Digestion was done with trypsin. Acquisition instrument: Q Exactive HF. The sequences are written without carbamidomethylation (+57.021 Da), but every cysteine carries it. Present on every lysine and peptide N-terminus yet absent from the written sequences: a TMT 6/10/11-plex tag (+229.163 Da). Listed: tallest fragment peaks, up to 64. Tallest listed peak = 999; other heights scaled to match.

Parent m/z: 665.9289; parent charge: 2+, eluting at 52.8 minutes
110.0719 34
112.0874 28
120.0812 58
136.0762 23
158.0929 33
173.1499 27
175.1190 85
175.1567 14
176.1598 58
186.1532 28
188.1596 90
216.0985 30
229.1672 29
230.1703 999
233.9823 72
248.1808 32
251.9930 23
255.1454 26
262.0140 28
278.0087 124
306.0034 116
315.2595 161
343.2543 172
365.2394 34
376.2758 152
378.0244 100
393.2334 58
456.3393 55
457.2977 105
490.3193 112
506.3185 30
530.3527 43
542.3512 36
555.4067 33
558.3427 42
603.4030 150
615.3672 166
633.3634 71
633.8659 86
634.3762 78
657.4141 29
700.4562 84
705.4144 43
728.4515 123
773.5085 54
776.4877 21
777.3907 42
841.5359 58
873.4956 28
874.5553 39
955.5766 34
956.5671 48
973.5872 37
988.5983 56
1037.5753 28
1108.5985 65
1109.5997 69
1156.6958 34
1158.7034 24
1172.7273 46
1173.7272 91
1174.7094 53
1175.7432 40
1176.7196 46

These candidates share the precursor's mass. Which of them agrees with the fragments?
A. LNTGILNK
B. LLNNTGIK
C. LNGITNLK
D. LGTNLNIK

A (LNTGILNK). Matching b and y ions: 13 for A, 5 for B, 8 for C and 7 for D.

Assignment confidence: near certain, 99%
Annotated peaks: 376.28: y1, 490.32: y2, 603.40: y3, 773.51: y5, 874.56: y6, 988.60: y7, 343.25: b1, 457.30: b2, 558.34: b3, 615.37: b4, 728.45: b5, 841.54: b6, 955.58: b7, 315.26: a1, 530.35: a3, 700.46: a5, 657.41: prec-NH3^2, 230.17: whole tag